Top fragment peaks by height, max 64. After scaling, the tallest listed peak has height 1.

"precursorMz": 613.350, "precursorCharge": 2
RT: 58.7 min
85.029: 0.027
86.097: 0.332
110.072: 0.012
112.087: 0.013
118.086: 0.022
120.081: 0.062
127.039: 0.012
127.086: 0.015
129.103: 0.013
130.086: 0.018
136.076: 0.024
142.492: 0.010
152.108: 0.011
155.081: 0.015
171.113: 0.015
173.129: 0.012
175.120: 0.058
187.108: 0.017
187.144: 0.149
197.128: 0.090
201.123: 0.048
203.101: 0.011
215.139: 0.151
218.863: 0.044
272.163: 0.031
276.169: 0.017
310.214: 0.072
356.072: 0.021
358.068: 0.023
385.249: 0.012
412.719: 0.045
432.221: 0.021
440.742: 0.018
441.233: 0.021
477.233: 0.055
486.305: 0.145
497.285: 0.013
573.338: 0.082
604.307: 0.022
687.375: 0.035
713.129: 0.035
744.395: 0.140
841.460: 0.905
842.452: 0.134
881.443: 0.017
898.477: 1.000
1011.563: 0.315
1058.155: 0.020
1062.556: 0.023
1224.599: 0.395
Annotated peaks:
ion	m/z
y9	898.477
y8	841.460
immonium L/I	86.097
y10	1011.563
b2	215.139
a2	187.144
y4	486.305
y7	744.395
b2-H2O	197.128
y5	573.338
b3-H2O	310.214
y1	175.120
y8-NH3^2	412.719
y6	687.375
internal TLG	272.163
y9-NH3^2	441.233
y9-H2O^2	440.742
y2	276.169
y9-NH3	881.443
internal GP-CO	127.086
internal GP	155.081
internal LG	171.113
y10-H2O^2	497.285
immonium R-NH3	112.087
b4	385.249
Hits:
* LTLGPGNSPITR - 0.99
Modifications: none
Calculated monoisotopic mass: 1224.6826 Da
Explained intensity: 77%
Bond coverage: 9 of 11
Species: Homo sapiens

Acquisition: Organism: Homo sapiens. Sample details: extract: MHC class I immunoprecipitated peptides. The peptides were analyzed without enzymatic digestion. Measurements were performed with orbitrap as the instrument.